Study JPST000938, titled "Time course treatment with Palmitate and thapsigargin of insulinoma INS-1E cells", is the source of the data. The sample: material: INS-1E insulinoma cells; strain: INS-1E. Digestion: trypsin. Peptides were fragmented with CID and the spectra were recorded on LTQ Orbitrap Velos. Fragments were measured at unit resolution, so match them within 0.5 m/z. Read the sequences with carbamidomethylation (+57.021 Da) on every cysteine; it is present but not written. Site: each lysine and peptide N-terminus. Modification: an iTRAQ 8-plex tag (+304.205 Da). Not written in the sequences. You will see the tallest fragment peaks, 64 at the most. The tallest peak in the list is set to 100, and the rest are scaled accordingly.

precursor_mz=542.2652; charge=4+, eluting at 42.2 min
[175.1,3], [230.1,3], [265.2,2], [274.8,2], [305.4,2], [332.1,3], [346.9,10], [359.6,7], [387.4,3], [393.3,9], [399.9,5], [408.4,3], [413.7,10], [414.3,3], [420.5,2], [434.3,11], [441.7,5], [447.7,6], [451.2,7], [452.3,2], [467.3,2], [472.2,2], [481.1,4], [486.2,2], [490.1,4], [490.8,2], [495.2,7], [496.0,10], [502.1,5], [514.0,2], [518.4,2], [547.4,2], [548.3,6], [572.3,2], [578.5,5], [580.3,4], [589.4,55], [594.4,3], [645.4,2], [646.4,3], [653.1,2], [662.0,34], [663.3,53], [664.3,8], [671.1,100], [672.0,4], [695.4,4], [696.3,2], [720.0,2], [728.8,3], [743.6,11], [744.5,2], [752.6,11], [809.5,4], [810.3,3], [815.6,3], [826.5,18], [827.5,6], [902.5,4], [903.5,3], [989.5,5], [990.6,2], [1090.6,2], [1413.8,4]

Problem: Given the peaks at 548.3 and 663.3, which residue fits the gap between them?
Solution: The spacing comes out at 115.0. That corresponds to aspartate (D), residue mass 115.0.

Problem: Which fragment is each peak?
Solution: {"175.1": "y1 +R", "346.9": "y5++", "589.4": "y10++", "393.3": "y10+++", "671.1": "y11++ +Y", "752.6": "y12++ +Y", "434.3": "b1 +E", "548.3": "b2 +N", "663.3": "b3 +D", "826.5": "b4 +Y", "413.7": "b4++", "989.5": "b5 +Y", "1090.6": "b6 +T", "594.4": "b7++ +P", "580.3": "y10-H2O++", "662.0": "y11-H2O++", "743.6": "y12-H2O++", "496.0": "y12-H2O+++", "646.4": "b3-NH3", "728.8": "b10-H2O++", "664.3": "b3 13C", "827.5": "b4 13C", "990.6": "b5 13C"}

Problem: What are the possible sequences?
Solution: ENDYYTPTGEFRVDR
Est. probability: 99%

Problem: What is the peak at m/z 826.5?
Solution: The signal at m/z 826.5 is annotated b4: the first 4 residues (ENDY), charge 1+.

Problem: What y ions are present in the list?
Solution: y1, y5, y10, y11 and y12.